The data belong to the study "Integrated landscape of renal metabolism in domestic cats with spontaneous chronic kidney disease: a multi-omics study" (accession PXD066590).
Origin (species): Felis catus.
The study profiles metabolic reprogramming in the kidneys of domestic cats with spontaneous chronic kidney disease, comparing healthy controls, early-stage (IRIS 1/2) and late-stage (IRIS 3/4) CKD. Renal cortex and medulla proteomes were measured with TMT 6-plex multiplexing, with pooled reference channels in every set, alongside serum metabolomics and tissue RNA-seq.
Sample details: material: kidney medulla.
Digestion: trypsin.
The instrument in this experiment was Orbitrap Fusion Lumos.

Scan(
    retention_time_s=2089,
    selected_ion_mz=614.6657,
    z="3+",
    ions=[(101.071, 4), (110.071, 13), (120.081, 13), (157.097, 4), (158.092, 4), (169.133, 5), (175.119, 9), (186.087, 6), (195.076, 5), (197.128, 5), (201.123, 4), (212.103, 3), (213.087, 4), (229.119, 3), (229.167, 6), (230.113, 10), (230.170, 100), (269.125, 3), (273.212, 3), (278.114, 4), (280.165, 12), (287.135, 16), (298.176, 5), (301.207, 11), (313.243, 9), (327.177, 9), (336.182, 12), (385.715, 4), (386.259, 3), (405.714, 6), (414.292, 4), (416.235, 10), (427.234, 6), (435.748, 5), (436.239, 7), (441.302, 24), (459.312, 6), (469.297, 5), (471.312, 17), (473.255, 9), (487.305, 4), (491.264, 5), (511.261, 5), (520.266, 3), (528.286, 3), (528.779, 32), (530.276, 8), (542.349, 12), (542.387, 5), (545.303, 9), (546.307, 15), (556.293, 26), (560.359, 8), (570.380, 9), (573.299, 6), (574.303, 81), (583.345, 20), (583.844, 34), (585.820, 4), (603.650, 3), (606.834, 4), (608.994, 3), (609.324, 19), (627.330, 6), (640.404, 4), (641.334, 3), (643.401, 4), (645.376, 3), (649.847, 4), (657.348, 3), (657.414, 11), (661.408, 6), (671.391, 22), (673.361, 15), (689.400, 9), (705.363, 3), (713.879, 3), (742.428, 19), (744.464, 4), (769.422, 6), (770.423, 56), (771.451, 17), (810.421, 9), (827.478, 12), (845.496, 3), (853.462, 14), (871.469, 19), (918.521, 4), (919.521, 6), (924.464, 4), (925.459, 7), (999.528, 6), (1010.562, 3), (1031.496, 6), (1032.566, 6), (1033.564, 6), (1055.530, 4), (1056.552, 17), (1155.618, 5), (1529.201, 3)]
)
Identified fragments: 175.119 -> y1, 545.303 -> y4, 673.361 -> y5, 810.421 -> y6, 405.714 -> y6^2, 924.464 -> y7, 301.207 -> b1, 414.292 -> b2, 471.312 -> b3, 570.380 -> b4, 657.414 -> b5, 771.451 -> b6, 918.521 -> b7, 1032.566 -> b8, 158.092 -> y1-NH3, 287.135 -> y2-NH3, 273.212 -> a1, 542.387 -> a4, 608.994 -> prec-NH3^3, 101.071 -> imm(Q), 110.071 -> imm(H), 120.081 -> imm(F), 230.170 -> whole tag, 1033.564 -> b8 isotope
First choice: (+229.16)-AIGVSNFNHQQLER
How sure: confident
Alternatives: none
Elemental formula: C77[13C]4H129N24[15N]O24; Monoisotopic mass: 1840.9747 Da; Explained intensity: 29%; Bonds covered: 11 of 13; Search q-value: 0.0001; Measured neutral mass: 1840.975 Da; Stretches of unproven order: Q11-E13